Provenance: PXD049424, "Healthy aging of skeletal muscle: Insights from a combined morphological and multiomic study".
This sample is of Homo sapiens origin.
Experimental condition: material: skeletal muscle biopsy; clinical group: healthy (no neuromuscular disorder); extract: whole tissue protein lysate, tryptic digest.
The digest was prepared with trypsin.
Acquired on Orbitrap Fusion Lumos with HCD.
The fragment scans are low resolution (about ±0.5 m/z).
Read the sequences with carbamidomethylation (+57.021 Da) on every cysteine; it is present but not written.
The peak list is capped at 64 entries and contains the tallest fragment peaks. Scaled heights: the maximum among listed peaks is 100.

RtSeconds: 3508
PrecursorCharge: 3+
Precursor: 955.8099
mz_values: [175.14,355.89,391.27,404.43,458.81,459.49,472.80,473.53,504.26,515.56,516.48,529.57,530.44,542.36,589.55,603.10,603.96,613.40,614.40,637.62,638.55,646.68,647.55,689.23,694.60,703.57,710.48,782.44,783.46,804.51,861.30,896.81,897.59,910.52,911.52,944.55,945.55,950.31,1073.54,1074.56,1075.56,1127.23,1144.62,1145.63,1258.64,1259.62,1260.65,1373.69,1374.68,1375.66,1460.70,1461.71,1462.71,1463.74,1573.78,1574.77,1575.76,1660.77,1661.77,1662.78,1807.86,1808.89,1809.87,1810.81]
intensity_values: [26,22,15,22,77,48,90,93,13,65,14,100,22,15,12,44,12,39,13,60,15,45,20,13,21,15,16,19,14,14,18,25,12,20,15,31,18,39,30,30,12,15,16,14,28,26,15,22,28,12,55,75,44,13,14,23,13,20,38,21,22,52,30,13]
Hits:
  KRQEAPPHIFSISDNAYQFMLTDR with an M+1 precursor (very low, 35%)
  KRQEAPPHIFSISDN[Deamidated]AYQFMLTDR (very low, 15%)
Precursor neutral mass: 2864.408 Da (M+1 peak)
Assigned peaks (first sequence): 175.14 is y1, 391.27 is y3, 504.26 is y4, 782.44 is y6, 910.52 is y7, 1073.54 is y8, 1144.62 is y9, 1258.64 is y10, 1373.69 is y11, 1460.70 is y12, 1573.78 is y13, 1660.77 is y14, 1807.86 is y15, 542.36 is b4, 613.40 is b5, 710.48 is b6, 355.89 is b6++, 404.43 is b7++, 944.55 is b8, 472.80 is b8++, 529.57 is b9++, 603.10 is b10++, 646.68 is b11++, 861.30 is b15++, 896.81 is b16++, 614.40 is b5 M+1, 945.55 is b8 M+1, 1145.63 is y9 M+1, 1259.62 is y10 M+1